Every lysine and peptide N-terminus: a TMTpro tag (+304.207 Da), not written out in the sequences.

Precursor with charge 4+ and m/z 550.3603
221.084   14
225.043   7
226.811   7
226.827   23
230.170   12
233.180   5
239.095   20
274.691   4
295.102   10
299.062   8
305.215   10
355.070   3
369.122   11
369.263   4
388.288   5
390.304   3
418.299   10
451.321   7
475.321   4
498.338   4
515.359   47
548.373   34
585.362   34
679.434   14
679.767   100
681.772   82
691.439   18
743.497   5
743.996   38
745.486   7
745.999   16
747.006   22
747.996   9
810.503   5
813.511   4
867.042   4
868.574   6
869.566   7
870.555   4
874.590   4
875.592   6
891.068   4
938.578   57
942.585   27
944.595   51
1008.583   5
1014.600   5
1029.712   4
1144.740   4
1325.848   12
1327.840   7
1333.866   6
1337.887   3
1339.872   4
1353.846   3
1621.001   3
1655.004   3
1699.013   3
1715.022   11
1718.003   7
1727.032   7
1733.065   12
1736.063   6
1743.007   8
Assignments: 451.321 -> y(1), 548.373 -> y(2), 274.691 -> y(2)²⁺, 1029.712 -> y(6), 515.359 -> y(6)²⁺, 1144.740 -> y(7), 891.068 -> y(10)²⁺, 418.299 -> b(1), 475.321 -> b(2), 585.362 -> b(5)²⁺, 691.439 -> b(7)²⁺, 390.304 -> a(1), 305.215 -> intact tag
Proposed peptide: LGFKDVLIRPK (prob. 99%)
Modified residues: only the fixed ones; Calculated monoisotopic mass: 2197.4132 Da; Precursor mass error: -0.5 ppm; Matched intensity: 20%; Cleavages seen: 7 of 10; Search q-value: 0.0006; Measured neutral mass: 2197.412 Da; Residues whose order the peaks leave open: F3-K4, V6-L7, I8-R9

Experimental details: The protease here was trypsin. The experiment used Orbitrap Fusion Lumos as its mass spectrometer.